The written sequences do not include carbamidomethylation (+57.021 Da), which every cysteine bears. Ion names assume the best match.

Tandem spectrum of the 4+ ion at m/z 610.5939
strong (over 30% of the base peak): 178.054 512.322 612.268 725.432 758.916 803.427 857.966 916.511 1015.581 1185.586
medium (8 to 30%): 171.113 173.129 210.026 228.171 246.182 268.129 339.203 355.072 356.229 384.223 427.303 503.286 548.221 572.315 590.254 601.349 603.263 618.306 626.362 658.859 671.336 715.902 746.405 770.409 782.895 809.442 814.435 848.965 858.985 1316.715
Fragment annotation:
ion	m/z
y2 +VK	246.182
y4 +QE	503.286
y5 +D	618.306
y6 +K	746.405
y7 +G	803.427
y8 +I	916.511
y9 +V	1015.581
y9(3+)	339.203
y11(2+) +SV	601.349
y12 +D	1316.715
y12(2+)	658.859
y14(2+) +SI	758.916
y15(2+) +T	809.442
y16(2+) +P	857.966
y16(3+)	572.315
b2 +VK	228.171
b3 +Q	356.229
b5 +VG	512.322
b7 +VN	725.432
y16-18(2+)	848.965
IG internal	171.113
QVGV internal	384.223
Peptide: VKQVGVNPTSIDSVVIGKDQEVK
Estimated confidence: confident
Chemical formula: C106H183N29O36
Error: +3.5 ppm
Explained intensity: 58%
Bonds covered: 15 of 22
Protein match: Aprataxin (APTX, Q7Z2E3)
Species: Homo sapiens
Stretches of unproven order: V1-K2, V4-G5, V6-N7, S10-I11, S13-V14, Q20-E21, V22-K23

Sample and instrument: This sample is of Homo sapiens origin. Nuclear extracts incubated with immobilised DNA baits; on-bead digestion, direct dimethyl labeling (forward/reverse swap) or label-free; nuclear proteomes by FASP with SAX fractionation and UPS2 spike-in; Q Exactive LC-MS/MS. Sample conditions: treatment: SP1 motif DNA; method: label-free; reduction/alkylation: DTT and iodoacetamide. Proteolytic enzyme: trypsin. Ion dissociation was performed by HCD.